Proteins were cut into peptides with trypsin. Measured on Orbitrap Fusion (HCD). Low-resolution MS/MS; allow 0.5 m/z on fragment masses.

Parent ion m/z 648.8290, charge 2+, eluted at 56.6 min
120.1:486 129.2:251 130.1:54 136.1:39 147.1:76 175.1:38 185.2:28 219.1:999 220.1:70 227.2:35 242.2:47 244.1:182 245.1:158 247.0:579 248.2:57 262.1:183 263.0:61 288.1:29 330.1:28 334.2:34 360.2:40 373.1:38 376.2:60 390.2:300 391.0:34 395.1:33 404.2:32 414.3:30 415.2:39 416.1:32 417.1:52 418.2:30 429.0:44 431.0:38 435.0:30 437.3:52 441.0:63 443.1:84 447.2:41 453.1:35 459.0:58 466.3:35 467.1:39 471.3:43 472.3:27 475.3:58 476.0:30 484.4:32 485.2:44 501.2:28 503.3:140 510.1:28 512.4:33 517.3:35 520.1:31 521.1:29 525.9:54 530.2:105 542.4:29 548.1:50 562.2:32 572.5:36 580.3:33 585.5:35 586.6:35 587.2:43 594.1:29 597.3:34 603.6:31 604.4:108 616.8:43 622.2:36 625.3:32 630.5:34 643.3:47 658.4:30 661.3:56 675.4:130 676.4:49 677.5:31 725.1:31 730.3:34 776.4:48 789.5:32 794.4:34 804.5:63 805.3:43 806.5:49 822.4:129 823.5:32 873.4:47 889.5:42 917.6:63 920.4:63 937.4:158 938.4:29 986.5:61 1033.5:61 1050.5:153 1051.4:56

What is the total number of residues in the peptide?
11 residues in total.

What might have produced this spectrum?
FVIDM(ox)ATLKQD
Assignment confidence: very strong, 99%
Lower-ranked matches: none found

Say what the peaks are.
219.1 a2, 244.1 y2-18, 247.0 b2, 262.1 y2, 360.2 b3, 373.1 y3-17, 390.2 y3, 391.0 y3 13C, 475.3 b4, 485.2 y4-18, 503.3 y4, 604.4 y5, 622.2 b5, 675.4 y6, 676.4 y6 13C, 776.4 b7-18, 794.4 b7, 822.4 y7, 823.5 y7 13C, 889.5 b8-18, 920.4 y8-17, 937.4 y8, 938.4 y8 13C, 1050.5 y9, 1051.4 y9 13C

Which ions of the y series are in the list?
y2, y3, y4, y5, y6, y7, y8 and y9.

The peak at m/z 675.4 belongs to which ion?
For m/z 675.4, the assignment is y6: the last 6 residues (ATLKQD), charge 1+.